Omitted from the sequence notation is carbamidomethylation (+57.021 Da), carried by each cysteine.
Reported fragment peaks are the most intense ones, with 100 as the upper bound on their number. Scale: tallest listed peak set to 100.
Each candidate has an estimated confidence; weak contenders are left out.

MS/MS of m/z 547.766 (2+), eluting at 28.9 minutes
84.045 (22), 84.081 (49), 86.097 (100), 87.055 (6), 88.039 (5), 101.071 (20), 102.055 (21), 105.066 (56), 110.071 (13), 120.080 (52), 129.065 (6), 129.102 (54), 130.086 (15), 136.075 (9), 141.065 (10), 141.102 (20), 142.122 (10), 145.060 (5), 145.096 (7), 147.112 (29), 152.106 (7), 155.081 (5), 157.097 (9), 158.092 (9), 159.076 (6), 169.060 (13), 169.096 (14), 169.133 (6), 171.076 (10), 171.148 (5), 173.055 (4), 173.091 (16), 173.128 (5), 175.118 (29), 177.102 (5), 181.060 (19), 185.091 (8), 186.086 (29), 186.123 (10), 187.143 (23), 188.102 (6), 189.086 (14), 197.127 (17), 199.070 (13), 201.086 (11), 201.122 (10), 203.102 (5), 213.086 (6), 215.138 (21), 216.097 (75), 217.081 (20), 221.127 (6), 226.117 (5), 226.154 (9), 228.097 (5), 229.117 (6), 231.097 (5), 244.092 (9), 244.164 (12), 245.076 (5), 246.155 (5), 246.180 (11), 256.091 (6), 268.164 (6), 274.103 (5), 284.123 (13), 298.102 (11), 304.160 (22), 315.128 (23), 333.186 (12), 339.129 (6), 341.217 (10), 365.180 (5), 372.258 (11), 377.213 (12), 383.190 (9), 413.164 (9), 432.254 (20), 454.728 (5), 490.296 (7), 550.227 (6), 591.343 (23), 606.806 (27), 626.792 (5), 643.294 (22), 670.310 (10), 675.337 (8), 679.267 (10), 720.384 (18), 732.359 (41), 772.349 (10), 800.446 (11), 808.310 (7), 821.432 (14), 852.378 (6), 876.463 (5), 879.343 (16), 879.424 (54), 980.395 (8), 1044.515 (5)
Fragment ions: y(1) (175.118), y(2) (246.155), y(3) (333.186), y(4) (432.254), y(6) (675.337), y(7) (732.359), y(8) (879.424), b(2) (216.097), y(1)-NH3 (158.092), b(2)-NH3 (199.070), a(2) (188.102), imm Q-NH3 (84.045), imm D (88.039), imm Q (101.071), imm F (120.080)
Best hit: SQFGQDVSAR (very strong, 99%)
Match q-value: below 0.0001 | Source protein: Apolipoprotein A-IV-like (LOC115566727, A0A671WJF9) | Taxon: Sparus aurata

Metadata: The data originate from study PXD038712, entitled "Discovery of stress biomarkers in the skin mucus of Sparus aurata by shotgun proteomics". The sample was obtained from Sparus aurata. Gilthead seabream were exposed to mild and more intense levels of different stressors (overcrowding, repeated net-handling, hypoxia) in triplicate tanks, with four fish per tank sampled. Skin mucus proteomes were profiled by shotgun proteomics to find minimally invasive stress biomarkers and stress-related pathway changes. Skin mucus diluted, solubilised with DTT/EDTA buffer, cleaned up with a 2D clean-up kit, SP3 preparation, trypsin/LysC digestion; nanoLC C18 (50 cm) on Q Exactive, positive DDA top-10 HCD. The sample: material: skin mucus; treatment: hypoxia. Proteolysis was carried out with trypsin. The measurements were made on Q Exactive.